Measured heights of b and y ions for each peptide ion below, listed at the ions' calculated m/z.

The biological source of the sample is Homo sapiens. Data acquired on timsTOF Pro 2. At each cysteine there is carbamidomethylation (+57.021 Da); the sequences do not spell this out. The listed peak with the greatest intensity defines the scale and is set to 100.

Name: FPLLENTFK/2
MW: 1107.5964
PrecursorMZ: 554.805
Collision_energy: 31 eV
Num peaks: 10
245.128 100 b2
294.181 63 y2
358.213 30 b3
395.229 12 y3
509.272 39 y4
600.339 67 b5
638.314 54 y5
751.398 55 y6
864.483 57 y7
961.535 15 y8

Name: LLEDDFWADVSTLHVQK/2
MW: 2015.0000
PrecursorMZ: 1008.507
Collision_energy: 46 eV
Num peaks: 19
227.175 73 b2
275.171 58 y2
356.218 14 b3
374.240 82 y3
471.245 35 b4
511.299 65 y4
586.272 55 b5
624.383 72 y5
725.430 34 y6
733.340 79 b6
812.462 52 y7
911.531 75 y8
919.420 15 b7
990.457 18 b8
1026.558 100 y9
1097.595 17 y10
1105.484 35 b9
1283.674 34 y11
1291.584 15 b11

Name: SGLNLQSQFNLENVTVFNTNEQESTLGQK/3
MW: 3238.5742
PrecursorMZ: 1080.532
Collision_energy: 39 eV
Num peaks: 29
258.145 33 b3
332.193 77 y3
372.188 44 b4
445.277 67 y4
485.272 57 b5
510.254 15 y9(2+)
546.325 44 y5
613.330 100 b6
617.799 73 y11(2+)
633.357 61 y6
674.821 71 y12(2+)
700.362 15 b7
748.355 76 y13(2+)
762.399 48 y7
797.889 64 y14(2+)
828.421 57 b8
848.413 68 y15(2+)
890.458 32 y8
954.969 93 y17(2+)
975.489 53 b9
1019.490 65 y18(2+)
1019.500 17 y9
1089.532 63 b10
1133.053 33 y20(2+)
1133.543 13 y10
1202.616 31 b11
1234.591 15 y11
1348.634 39 y12
1544.770 52 b14

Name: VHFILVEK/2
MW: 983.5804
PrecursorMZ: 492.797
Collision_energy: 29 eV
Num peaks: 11
237.135 52 b2
276.155 55 y2
375.224 61 y3
384.203 100 b3
488.308 62 y4
497.287 73 b4
601.392 50 y5
610.371 47 b5
709.440 38 b6
748.460 60 y6
885.519 34 y7

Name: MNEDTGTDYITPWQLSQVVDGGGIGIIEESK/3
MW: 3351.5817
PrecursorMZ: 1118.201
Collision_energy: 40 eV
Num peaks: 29
363.187 35 y3
375.133 19 b3
490.160 31 b4
492.230 52 y4
591.208 52 b5
605.314 62 y5
637.335 46 y13(2+)
648.229 24 b6
718.398 100 y6
749.277 45 b7
775.420 40 y7
794.415 20 y16(2+)
850.957 43 y17(2+)
864.304 39 b8
888.504 8 y8
914.986 9 y18(2+)
945.525 32 y9
1002.547 30 y10
1027.367 28 b9
1056.552 24 y20(2+)
1059.568 11 y11
1107.076 53 y21(2+)
1140.451 28 b10
1163.618 18 y22(2+)
1174.595 18 y12
1241.499 8 b11
1273.663 45 y13
1302.663 23 y24(2+)
1372.732 8 y14

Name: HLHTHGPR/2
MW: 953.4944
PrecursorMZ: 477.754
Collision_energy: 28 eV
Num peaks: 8
251.150 91 b2
272.172 45 y2
329.193 51 y3
466.252 60 y4
567.300 37 y5
683.337 9 b6
704.359 100 y6
817.443 37 y7

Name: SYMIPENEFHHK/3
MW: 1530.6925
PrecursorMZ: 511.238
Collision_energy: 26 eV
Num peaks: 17
251.103 41 b2
284.172 30 y2
349.174 17 y5(2+)
382.143 26 b3
421.231 4 y3
470.717 24 y7(2+)
495.227 5 b4
519.244 100 y8(2+)
568.299 29 y4
575.786 28 y9(2+)
641.306 15 y10(2+)
697.342 8 y5
722.838 15 y11(2+)
811.385 22 y6
940.427 15 y7
1037.480 23 y8
1150.564 4 y9

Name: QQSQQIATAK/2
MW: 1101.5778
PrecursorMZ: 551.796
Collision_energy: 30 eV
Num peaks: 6
319.198 72 y3
344.156 100 b3
390.235 50 y4
503.319 100 y5
631.377 22 y6
846.468 19 y8

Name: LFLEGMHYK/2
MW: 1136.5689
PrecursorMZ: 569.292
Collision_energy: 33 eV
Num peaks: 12
261.160 26 b2
310.176 48 y2
374.244 29 b3
447.235 57 y3
503.286 13 b4
578.276 35 y4
635.297 77 y5
691.348 18 b6
764.340 100 y6
828.407 14 b7
877.424 84 y7
1024.492 22 y8

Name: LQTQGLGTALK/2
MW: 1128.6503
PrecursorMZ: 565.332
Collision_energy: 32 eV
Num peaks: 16
242.150 48 b2
260.197 17 y2
331.234 41 y3
343.198 12 b3
432.282 32 y4
489.303 30 y5
528.278 18 b5
602.387 21 y6
641.362 13 b6
659.409 56 y7
698.383 20 b7
787.467 31 y8
799.431 10 b8
870.468 18 b9
888.515 100 y9
1016.573 24 y10

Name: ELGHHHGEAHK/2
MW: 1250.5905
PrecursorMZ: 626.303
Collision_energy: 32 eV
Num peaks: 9
284.172 83 y2
355.209 61 y3
437.214 31 b4
541.273 69 y5
574.273 31 b5
678.332 58 y6
711.332 100 b6
815.391 64 y7
1105.492 64 b10

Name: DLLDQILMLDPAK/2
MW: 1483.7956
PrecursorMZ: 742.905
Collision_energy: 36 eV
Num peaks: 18
218.150 14 y2
229.118 30 b2
315.203 50 y3
342.202 31 b3
430.230 43 y4
457.229 29 b4
543.314 33 y5
585.288 39 b5
674.354 39 y6
698.372 23 b6
787.438 100 y7
811.456 29 b7
900.522 28 y8
942.496 11 b8
1028.581 21 y9
1055.581 5 b9
1143.608 20 y10
1256.692 13 y11